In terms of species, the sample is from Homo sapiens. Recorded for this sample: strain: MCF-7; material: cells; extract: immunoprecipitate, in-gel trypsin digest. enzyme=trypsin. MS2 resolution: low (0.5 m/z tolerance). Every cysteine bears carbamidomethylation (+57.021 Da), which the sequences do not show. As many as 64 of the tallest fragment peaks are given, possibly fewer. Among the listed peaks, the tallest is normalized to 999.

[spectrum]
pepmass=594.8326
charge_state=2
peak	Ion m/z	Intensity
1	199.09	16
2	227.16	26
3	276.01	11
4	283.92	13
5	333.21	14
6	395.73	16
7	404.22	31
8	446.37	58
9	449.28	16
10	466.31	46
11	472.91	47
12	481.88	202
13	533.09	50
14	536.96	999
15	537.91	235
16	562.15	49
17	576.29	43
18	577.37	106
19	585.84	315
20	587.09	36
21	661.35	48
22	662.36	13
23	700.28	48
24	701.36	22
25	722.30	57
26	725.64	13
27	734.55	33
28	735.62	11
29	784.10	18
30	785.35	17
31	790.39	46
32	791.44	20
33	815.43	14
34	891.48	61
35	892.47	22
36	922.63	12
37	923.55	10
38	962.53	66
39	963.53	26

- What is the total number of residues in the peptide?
  Residues: 11.

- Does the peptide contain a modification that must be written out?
  Nope.

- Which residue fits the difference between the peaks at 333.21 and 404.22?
  It works out to 71.01, which fits alanine (A) (residue mass 71.04).

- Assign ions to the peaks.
  227.16 -> b2, 333.21 -> y3, 404.22 -> y4, 446.37 -> y8 2+, 481.88 -> y9 2+, 585.84 -> prec-H2O 2+, 661.35 -> y6, 662.36 -> y6 13C, 790.39 -> y7, 791.44 -> y7 13C, 891.48 -> y8, 892.47 -> y8 13C, 962.53 -> y9, 963.53 -> y9 13C

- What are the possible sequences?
  LLATEKEASAR
Confidence in the match: 99%